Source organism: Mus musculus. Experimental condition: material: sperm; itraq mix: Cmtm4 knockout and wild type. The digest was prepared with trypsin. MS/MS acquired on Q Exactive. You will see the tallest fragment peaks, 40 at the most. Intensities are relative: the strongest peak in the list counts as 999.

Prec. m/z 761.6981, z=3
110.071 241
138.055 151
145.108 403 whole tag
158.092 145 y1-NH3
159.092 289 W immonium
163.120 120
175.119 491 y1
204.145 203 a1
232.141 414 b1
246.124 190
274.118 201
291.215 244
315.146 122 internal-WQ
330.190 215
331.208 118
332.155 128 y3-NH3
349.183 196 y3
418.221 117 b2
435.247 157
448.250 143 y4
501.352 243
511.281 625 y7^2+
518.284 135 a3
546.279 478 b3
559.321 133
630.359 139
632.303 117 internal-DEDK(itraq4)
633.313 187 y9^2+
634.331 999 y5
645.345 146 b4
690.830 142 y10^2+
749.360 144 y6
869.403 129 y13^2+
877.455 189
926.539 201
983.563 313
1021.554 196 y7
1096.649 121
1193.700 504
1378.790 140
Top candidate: (itraq4)-SWQVEEDEDK(itraq4)DWVSSR, 99%
Molecular formula: C93[13C]6H147N25[15N]2O35
Intensity explained: 62%
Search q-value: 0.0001
Measured neutral mass: 2282.072 Da
Cleavage: one end was not made by the enzyme